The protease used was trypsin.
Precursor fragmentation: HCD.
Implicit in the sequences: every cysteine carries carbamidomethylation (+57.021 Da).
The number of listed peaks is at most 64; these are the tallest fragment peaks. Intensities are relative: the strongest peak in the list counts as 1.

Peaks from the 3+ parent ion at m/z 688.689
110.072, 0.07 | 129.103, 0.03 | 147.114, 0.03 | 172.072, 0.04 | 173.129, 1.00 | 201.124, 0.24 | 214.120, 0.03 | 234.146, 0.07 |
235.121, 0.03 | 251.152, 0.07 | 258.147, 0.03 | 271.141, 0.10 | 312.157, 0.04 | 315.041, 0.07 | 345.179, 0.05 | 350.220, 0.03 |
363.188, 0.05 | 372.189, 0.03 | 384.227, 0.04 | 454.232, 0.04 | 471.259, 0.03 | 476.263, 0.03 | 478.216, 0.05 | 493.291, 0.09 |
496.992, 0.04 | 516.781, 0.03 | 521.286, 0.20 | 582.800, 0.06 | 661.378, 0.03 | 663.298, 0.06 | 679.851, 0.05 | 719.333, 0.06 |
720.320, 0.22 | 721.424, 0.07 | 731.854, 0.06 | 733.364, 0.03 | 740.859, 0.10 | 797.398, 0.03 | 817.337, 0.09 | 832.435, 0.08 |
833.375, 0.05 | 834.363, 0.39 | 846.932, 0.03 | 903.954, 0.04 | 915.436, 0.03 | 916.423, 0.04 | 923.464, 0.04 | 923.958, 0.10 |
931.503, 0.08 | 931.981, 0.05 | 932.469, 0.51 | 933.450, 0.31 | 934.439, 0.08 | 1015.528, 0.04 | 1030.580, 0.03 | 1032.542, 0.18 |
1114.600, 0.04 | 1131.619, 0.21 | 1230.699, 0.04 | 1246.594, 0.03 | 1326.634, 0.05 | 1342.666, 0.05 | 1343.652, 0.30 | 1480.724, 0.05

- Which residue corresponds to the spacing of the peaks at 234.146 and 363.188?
  Gap 129.042: glutamine (Q) with deamidation, residue mass 129.043.

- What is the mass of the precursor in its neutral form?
  Take the m/z, subtract 1.00728, multiply what remains by 3, and you get 2063.045 Da.

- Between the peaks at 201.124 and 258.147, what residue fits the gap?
  The observed gap, 57.023, agrees with the residue mass of glycine (G), 57.021.

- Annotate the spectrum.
  y1+	147.114
y2+	234.146
y3+	363.188
y4+	478.216
y6+	663.298
y7+	720.320
y8+	834.363
y12+	1246.594
y13+	1343.652
y14+	1480.724
y14++	740.859
y15++	797.398
y16++	846.932
y17++	903.954
y18++	932.469
b2+	201.124
b3+	258.147
b4+	372.189
b5+	471.259
b10+	1032.542
b10++	516.781
b11+	1131.619
b12+	1230.699
y1-H2O+	129.103
y3-H2O+	345.179
y8-NH3+	817.337
y13-NH3+	1326.634
y14-H2O++	731.854
y18-H2O++	923.464
y18-NH3++	923.958
b5-NH3+	454.232
b10-NH3+	1015.528
b11-NH3+	1114.600
a2+	173.129
int. GN	172.072
int. NV	214.120
int. HP	235.121
int. IH	251.152
int. GNV	271.141
int. PDV	312.157
int. VIH	350.220
int. LGNV	384.227
imm H	110.072

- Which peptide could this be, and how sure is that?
  1. SLGNVIHPDVVVNGGQDQ[Deamidated]SK	firm, 99%

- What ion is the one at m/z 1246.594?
  The ion y12+ gives the peak at m/z 1246.594; it corresponds to the last 12 residues (DVVVNGGQDQSK), charge 1+.

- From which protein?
  Isoleucine--tRNA ligase, mitochondrial (IARS2, Q9NSE4), residues 668 to 687.